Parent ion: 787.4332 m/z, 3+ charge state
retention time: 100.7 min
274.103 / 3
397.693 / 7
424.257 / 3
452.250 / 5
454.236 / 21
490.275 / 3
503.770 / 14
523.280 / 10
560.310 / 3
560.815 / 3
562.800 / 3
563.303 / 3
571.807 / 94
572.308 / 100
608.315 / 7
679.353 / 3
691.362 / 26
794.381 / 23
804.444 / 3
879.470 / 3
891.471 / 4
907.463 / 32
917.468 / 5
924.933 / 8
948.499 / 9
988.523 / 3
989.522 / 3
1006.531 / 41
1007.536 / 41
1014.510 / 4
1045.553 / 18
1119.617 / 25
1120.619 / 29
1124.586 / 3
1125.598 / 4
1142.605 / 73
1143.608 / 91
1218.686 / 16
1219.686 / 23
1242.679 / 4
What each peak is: 691.36 -> y7; 804.44 -> y8; 891.47 -> y9; 948.50 -> y10; 1045.55 -> y11; 523.28 -> y11++; 1142.61 -> y12; 571.81 -> y12++; 608.32 -> b6; 679.35 -> b7; 794.38 -> b8; 397.69 -> b8++; 907.46 -> b9; 454.24 -> b9++; 1006.53 -> b10; 503.77 -> b10++; 1119.62 -> b11; 560.31 -> b11++; 1218.69 -> b12; 1124.59 -> y12-H2O; 562.80 -> y12-H2O++; 988.52 -> b10-H2O; 879.47 -> a9; 452.25 -> internal-PPGSI; 560.82 -> b11++ 13C; 563.30 -> y12-H2O++ 13C; 572.31 -> y12++ 13C; 989.52 -> b10-H2O 13C; 1007.54 -> b10 13C; 1120.62 -> b11 13C; 1125.60 -> y12-H2O 13C; 1143.61 -> y12 13C; 1219.69 -> b12 13C
Peptide matches:
  SHGLNVADLVLVPPGSIPTTTSGK (secure)
PTMs: none | Molecular formula: C104H174N28O34 | Theoretical neutral mass: 2359.2747 Da | Error: +1.3 ppm | Intensity explained: 96% | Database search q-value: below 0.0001 | Measured neutral mass: 2359.278 Da

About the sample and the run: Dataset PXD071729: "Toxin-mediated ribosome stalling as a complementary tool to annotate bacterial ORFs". The analysed material came from Mycobacterium tuberculosis H37Rv. Peptides were generated by digestion with trypsin. The instrument was Orbitrap Eclipse.